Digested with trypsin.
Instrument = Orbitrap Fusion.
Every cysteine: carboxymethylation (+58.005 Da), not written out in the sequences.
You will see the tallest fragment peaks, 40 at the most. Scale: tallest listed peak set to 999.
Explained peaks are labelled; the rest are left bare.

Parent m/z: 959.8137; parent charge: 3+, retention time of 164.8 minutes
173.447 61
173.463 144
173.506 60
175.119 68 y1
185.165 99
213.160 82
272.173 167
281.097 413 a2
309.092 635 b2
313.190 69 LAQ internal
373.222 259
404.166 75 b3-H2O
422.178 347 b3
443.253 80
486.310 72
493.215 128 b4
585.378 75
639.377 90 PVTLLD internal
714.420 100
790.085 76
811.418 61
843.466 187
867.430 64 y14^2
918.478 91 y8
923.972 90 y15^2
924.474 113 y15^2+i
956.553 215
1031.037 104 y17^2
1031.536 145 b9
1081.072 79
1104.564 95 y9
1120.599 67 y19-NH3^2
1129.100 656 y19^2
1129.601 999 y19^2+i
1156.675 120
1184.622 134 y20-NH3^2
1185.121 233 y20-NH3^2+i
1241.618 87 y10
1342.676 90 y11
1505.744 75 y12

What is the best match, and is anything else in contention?
CFLAQPVTLLDIYTHWQQTSELGR
Probability correct: 0.99
Looks chimeric with: VLETPQEIHTVSSEAVSLLEEVITPR/3 at m/z 959.51, with 373.222 (y3), 443.253 (b4), 486.310 (y4), 585.378 (y5), 714.420 (y6), 843.466 (y7), 956.553 (y8), 1156.675 (y10)